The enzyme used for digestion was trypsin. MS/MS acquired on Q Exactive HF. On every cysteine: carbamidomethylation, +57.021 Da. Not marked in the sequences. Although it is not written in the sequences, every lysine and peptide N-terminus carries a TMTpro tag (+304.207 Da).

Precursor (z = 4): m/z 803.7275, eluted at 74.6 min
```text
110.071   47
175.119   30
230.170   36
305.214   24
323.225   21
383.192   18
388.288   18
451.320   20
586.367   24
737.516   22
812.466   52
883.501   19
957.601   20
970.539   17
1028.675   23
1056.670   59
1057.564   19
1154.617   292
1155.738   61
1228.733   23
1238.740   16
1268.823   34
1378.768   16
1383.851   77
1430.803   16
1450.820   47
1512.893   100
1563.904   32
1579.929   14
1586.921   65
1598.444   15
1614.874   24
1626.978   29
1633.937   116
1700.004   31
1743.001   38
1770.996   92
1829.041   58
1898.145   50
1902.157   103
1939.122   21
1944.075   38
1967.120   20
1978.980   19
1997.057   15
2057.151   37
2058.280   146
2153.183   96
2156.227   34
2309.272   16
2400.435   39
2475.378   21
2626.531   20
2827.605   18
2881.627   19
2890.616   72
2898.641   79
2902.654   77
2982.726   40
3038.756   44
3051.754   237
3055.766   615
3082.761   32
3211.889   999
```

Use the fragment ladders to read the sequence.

Neutral precursor mass: 3210.881 Da, from m/z 803.7275 at charge 4+.

y series from the C-terminal end, starting value H2O + H+ (19.018):
y1 175.119: +156.101 = R
y? 586.367: +411.248 = a gap (residues unknown)
y? 812.466: +226.099 = possibly E + P
y? 883.501: +71.035 = A
y? 970.539: +87.038 = S
y? 1057.564: +87.025 = S
y? 1154.617: +97.053 = P
y? 1586.921: +432.304 = K(+304.21)
y? 1700.004: +113.083 = L/I
y? 1829.041: +129.037 = E
y? 1944.075: +115.034 = D
y? 2057.151: +113.076 = L/I
y? 2156.227: +99.076 = V
y? 2475.378: +319.151 = possibly R + Y
Final y -> MH+: 736.51 = K(+304.21) with the terminal +304.21

The b-ion series, read from the N-terminus, with a start of 1.007 (one proton):
b1 737.516: +736.509 = K(+304.21) with the terminal +304.21
b3 957.601: +220.085 = possibly G + Y
b4 1056.670: +99.069 = V
b5 1155.738: +99.068 = V
b6 1268.823: +113.085 = L/I
b7 1383.851: +115.028 = D
b8 1512.893: +129.042 = E
b10 2058.280: +545.387 = possibly K(+304.21) + L/I
b? 2400.435: +342.155 = a gap (residues unknown)
b? 2626.531: +226.096 = possibly E + P

Partial sequence: K<220.085>VVLDELKPSSA<226.096><411.248>R. Mass does not tell L from I, so L stands for either.

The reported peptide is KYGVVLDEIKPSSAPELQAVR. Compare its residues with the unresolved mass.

YG weighs 220.085, for the gap of 220.085.
PE weighs 226.095, for the gap of 226.096.
LQAV weighs 411.248, for the gap of 411.248.
The whole peptide comes to 3210.880 Da, against 3210.881 measured.

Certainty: very strong, 99%
Ions assigned:
ion	m/z
y1	175.12
tag ion	305.21
y5	586.37
b1	737.52
y7	812.47
y8	883.50
b3	957.60
y9	970.54
a4	1028.68
b4	1056.67
y10	1057.56
y11	1154.62
b5	1155.74
b6	1268.82
b7	1383.85
b8	1512.89
y12	1586.92
y13	1700.00
y14	1829.04
y15	1944.08
y16	2057.15
b10	2058.28
y17	2156.23
b14	2400.44
y20	2475.38
b16	2626.53
parent	3211.89